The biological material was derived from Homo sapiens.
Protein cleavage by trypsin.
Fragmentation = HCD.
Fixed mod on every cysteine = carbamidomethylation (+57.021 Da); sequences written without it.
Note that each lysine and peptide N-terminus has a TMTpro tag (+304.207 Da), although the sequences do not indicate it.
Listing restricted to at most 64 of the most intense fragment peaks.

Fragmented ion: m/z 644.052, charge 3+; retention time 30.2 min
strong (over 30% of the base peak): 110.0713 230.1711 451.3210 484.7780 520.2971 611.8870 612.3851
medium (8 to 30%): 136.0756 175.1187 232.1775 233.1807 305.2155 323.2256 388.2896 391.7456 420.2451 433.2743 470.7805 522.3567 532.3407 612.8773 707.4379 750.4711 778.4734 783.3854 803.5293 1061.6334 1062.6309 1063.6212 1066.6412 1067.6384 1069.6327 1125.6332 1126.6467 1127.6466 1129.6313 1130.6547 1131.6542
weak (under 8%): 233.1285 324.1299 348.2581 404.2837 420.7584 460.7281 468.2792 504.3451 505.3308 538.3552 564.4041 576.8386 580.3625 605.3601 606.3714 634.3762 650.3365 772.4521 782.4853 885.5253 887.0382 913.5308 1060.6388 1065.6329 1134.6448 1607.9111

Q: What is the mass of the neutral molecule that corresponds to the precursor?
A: First m/z − 1.00728, then × 3: 1929.134 Da.

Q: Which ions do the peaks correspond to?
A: 451.3210 y1, 522.3567 y2, 707.4379 y4, 778.4734 y5, 433.2743 b1, 532.3407 b2, 782.4853 b4, 391.7456 b4++, 484.7780 b6++, 520.2971 b7++, 576.8386 b8++, 505.3308 y2-NH3, 1130.6547 y9-H2O, 504.3451 a2, 324.1299 int HGE, 110.0713 imm. H, 305.2155 intact tag, 1131.6542 y9-H2O M+1

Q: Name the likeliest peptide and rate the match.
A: QVLHGEALAGQAK - 0.99

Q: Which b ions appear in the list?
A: b1, b2, b4, b6, b7 and b8.

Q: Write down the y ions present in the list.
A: y1, y2, y4 and y5.

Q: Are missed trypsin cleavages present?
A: It has none.

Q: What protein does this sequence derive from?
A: Adenylyltransferase and sulfurtransferase MOCS3 (MOCS3, O95396), residues 125 to 137.